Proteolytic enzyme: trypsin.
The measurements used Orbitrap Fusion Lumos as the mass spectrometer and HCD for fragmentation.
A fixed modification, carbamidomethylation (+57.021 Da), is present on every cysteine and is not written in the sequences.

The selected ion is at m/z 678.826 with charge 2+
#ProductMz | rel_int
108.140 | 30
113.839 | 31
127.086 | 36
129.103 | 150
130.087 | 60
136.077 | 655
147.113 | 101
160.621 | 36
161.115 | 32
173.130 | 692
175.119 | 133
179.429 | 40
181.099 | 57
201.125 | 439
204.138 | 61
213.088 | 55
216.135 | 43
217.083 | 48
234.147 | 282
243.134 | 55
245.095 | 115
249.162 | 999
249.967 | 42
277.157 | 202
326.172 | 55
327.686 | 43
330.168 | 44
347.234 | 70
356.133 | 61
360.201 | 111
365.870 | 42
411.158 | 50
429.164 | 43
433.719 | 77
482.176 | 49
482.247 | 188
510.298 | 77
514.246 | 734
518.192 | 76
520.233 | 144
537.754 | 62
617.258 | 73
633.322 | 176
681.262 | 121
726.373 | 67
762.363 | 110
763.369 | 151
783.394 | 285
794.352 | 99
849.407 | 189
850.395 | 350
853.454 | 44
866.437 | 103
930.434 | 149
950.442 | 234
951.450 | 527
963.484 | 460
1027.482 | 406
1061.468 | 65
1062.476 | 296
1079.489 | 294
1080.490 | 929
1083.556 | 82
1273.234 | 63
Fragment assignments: 147.11: y1, 234.15: y2, 347.23: y3, 510.30: y4, 726.37: y6, 783.39: y7, 930.43: y8, 1027.48: y9, 514.25: y9^2, 201.13: b2, 330.17: b3, 129.10: y1-18, 130.09: y1-17, 216.14: y2-18, 866.44: y8-64, 963.48: y9-64, 482.25: y9-64^2, 173.13: a2, 518.19: int. PM[+15.9949]GSE, 681.26: int. PM[+15.9949]GSEY, 136.08: imm. Y
Peptide: SLEPM[+15.9949]GSEYISK - 99%
Chemical formula: C58H93N13O22S
Calculated monoisotopic mass: 1355.6279 Da
Bond coverage: 9 of 11
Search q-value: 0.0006